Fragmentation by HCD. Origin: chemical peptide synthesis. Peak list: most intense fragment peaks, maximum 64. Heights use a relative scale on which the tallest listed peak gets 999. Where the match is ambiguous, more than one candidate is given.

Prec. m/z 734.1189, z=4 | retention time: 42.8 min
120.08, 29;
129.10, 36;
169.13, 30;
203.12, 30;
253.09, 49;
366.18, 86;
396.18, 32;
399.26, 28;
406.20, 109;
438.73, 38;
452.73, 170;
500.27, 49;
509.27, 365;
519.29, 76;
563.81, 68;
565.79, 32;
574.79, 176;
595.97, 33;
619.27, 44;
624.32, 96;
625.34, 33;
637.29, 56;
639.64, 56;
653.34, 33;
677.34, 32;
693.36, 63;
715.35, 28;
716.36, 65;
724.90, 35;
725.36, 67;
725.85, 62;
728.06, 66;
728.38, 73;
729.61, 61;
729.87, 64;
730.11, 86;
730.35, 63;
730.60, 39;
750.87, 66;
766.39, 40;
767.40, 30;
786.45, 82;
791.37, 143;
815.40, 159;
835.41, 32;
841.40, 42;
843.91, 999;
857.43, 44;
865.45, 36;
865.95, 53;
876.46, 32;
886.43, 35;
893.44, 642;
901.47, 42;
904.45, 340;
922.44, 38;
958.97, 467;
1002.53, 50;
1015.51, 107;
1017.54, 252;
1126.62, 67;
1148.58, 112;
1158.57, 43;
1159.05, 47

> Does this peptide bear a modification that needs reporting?
No, none to report.

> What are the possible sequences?
DHLPSSPGLLMVGEDMQPKDPAVLGSSR
Conf.: 99%
Not ruled out: none

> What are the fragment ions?
y4 406.20, y5 +L 519.29, y8 +PAV 786.45, y9 +D 901.47, y11 +PK 1126.62, y11++ 563.81, y13++ +MQ 693.36, y14++ +D 750.87, y15++ +E 815.40, y16++ +G 843.91, y17++ +V 893.44, y17+++ 595.97, y18++ +M 958.97, y18+++ 639.64, y19++ +L 1015.51, y19+++ 677.34, y22+++ +PGL 766.39, b2 +DH 253.09, b3 +L 366.18, b6 +PSS 637.29, b8 +PG 791.37, b8++ 396.18, b9 +L 904.45, b9++ 452.73, b10 +L 1017.54, b10++ 509.27, b11 +M 1148.58, b11++ 574.79, b12++ +V 624.32, b22++ 1158.57, y16-NH3++ 835.41, b9-H2O 886.43, b10-H2O++ 500.27, b11-H2O++ 565.79, a9 876.46, precursor-H2O++++ 729.61, precursor-NH3++++ 729.87

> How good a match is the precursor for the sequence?
The error is +1.4 ppm, given a calculated m/z of 734.1178.

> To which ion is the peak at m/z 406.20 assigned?
m/z 406.20: y4, the last 4 residues (GSSR), charge 1+.

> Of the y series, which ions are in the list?
y4, y5, y8, y9, y11, y13, y14, y15, y16, y17, y18, y19 and y22.

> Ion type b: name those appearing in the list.
b2, b3, b6, b8, b9, b10, b11, b12 and b22.